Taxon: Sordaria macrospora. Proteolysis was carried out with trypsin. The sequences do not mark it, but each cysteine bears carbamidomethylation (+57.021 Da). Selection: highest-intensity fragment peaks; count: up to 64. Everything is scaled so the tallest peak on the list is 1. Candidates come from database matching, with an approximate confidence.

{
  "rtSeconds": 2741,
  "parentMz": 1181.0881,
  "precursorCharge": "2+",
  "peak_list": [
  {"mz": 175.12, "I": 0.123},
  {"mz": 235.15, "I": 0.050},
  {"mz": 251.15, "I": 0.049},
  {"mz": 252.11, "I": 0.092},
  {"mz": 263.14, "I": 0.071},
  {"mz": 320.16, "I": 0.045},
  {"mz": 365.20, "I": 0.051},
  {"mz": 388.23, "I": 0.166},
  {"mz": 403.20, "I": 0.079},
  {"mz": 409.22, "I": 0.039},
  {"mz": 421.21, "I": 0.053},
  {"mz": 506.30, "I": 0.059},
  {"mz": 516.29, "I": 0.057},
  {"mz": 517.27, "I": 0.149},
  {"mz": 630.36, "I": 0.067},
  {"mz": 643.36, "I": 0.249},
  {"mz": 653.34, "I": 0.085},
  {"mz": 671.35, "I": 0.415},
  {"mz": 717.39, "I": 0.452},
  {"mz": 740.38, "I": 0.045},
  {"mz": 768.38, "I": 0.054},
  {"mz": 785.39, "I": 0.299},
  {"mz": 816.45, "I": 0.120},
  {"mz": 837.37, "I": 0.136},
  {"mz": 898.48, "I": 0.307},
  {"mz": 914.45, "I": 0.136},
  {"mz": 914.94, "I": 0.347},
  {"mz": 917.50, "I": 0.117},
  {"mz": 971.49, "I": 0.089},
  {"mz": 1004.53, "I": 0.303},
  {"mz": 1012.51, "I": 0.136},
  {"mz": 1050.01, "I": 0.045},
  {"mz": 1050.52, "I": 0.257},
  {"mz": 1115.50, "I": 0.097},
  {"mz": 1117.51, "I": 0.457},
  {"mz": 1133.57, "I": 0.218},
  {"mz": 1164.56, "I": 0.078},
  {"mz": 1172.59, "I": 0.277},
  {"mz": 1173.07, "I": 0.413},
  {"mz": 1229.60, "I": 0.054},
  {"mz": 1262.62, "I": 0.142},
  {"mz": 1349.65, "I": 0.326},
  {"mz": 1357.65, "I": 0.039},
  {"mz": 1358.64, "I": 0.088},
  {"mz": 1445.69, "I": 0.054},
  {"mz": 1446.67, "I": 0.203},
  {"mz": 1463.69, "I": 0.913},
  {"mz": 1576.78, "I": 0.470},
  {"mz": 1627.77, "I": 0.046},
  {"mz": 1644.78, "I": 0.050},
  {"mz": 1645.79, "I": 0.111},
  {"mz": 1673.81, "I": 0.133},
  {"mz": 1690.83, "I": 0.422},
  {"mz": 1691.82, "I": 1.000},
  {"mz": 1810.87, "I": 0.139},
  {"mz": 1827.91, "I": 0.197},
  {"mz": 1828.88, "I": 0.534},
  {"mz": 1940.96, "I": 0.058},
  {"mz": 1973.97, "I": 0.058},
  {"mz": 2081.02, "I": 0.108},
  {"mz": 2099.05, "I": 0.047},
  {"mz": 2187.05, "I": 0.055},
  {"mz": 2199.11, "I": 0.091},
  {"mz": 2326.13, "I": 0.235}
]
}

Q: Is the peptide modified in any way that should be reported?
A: None.

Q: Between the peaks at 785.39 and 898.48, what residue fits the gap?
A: Spacing 113.09 -> leucine or isoleucine (L/I), residue mass 113.08.

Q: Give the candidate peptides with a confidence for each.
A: YVGTLHNINSEESTVSLENVR
Chance of being right: 99%

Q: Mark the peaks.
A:
175.12	y1
388.23	y3
517.27	y4
630.36	y5
717.39	y6
816.45	y7
917.50	y8
1004.53	y9
1133.57	y10
1262.62	y11
1349.65	y12
1463.69	y13
1576.78	y14
1690.83	y15
1827.91	y16
914.45	y16++
1940.96	y17
2099.05	y19
1050.01	y19++
263.14	b2
320.16	b3
421.21	b4
671.35	b6
785.39	b7
898.48	b8
1012.51	b9
1357.65	b12
1644.78	b15
1973.97	b18
2187.05	b20
1445.69	y13-H2O
1446.67	y13-NH3
1673.81	y15-NH3
1810.87	y16-NH3
2081.02	y19-H2O
403.20	b4-H2O
516.29	b5-H2O
653.34	b6-H2O
768.38	b7-NH3
1627.77	b15-NH3
235.15	a2
643.36	a6
1172.59	prec-NH3++
251.15	int LH
252.11	int HN
365.20	int LHN
409.22	int GTLH

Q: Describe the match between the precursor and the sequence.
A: The m/z calculates to 1181.0877, so the error is +0.4 ppm.

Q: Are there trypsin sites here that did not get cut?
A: None were missed.

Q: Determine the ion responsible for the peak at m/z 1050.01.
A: The signal at m/z 1050.01 corresponds to y19++, namely the last 19 residues (GTLHNINSEESTVSLENVR), charge 2+.